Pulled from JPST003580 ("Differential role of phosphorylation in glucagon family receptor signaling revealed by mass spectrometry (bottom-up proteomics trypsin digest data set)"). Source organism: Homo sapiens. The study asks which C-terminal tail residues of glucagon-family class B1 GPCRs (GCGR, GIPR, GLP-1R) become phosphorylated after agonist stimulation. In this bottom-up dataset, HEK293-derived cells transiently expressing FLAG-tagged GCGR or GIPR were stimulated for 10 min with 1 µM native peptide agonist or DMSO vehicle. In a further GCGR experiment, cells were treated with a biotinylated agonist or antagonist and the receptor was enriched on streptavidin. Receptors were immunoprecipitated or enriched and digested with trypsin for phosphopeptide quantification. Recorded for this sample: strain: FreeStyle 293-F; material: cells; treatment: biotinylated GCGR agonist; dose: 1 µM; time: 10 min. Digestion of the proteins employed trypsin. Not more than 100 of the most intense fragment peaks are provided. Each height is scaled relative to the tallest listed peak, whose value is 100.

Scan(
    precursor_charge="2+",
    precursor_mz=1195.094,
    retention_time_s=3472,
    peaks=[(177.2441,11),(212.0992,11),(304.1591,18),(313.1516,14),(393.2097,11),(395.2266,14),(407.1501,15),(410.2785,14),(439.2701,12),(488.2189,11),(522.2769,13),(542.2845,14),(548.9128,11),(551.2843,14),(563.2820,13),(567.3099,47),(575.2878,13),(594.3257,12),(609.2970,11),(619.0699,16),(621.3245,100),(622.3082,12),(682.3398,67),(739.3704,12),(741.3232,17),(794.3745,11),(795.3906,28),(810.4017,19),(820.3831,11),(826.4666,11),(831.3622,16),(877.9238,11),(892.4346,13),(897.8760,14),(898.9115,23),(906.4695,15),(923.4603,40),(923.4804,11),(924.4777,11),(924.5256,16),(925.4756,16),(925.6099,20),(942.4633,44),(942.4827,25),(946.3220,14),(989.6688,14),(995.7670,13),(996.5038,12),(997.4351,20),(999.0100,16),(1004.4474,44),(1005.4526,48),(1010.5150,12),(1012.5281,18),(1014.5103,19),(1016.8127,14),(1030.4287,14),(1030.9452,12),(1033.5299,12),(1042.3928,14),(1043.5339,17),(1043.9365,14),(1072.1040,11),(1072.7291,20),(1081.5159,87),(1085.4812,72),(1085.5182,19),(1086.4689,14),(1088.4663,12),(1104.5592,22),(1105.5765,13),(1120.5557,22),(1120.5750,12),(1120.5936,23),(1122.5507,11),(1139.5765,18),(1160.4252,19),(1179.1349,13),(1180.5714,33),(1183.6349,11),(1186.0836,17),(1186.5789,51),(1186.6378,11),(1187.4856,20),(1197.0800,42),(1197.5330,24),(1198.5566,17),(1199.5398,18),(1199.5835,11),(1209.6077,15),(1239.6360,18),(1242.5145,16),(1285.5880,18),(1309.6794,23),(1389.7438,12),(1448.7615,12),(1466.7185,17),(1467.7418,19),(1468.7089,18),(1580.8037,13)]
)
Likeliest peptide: (cam)-GPLLEDGALSQAVSAGASSPEFTK
Probability correct: 75%
Alternatives: another sequence or form (25%)
Peak identities:
- y5, 621.32
- y11, 1081.52
- b6, 682.34
- p-NH3++, 1186.58
- b5, 567.31
- y9, 923.46
- y12, 1180.57
- y7, 795.39
- b11-H2O, 1120.56
- b8, 810.40
- p-H2O++, 1186.08
- y15, 1466.72
- b12, 1209.61
- y3, 395.23
- b10, 1010.52
- b15-H2O, 1448.76
- b7, 739.37
- b2, 212.10
- b9 iso1, 924.48
- b9, 923.48